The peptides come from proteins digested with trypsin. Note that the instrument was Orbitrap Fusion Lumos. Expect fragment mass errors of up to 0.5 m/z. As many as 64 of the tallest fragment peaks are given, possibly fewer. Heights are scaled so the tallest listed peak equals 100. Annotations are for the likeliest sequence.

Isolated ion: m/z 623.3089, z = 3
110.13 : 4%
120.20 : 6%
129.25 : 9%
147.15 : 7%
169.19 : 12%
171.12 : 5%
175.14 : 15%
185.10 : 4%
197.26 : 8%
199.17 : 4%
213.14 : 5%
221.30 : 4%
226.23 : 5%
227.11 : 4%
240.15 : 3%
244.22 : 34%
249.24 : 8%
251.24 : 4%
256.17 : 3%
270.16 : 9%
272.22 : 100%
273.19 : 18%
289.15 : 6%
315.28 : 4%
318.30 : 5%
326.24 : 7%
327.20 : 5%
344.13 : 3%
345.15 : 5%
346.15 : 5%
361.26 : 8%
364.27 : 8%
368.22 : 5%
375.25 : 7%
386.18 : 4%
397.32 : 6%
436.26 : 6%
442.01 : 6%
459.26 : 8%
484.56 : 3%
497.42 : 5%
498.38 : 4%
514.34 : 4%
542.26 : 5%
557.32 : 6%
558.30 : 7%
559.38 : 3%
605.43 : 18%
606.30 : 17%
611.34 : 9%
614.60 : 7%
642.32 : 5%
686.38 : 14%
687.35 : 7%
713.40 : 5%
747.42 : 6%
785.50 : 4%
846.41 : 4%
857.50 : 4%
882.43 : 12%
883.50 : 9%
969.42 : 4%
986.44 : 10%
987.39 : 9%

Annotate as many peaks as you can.
m/z 175.14: y1 +R
m/z 272.22: y2 +P
m/z 557.32: y5 +AVD
m/z 686.38: y6 +E
m/z 785.50: y7 +V
m/z 882.43: y8 +P
m/z 129.25: b2++ +KQ
m/z 386.18: b3 +E
m/z 514.34: b4 +Q
m/z 642.32: b5 +Q
m/z 713.40: b6 +A
m/z 857.50: b8 +GS
m/z 986.44: b9 +E
m/z 542.26: b10++ +P
m/z 240.15: b2-NH3
m/z 368.22: b3-H2O
m/z 969.42: b9-NH3
m/z 687.35: y6 isotope
m/z 883.50: y8 isotope

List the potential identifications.
KQEQQAGSEPVEAVDPR
Posterior probability: 0.99

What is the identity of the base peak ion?
What appears at m/z 272.22 is y2, namely the last 2 residues (PR), charge 1+.

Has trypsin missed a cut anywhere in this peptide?
The missed-cleavage count is 1, with no cut after K1.

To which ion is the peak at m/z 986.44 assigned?
m/z 986.44, ion b9, the first 9 residues (KQEQQAGSE), charge 1+.

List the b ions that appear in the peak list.
b2, b3, b4, b5, b6, b8, b9 and b10.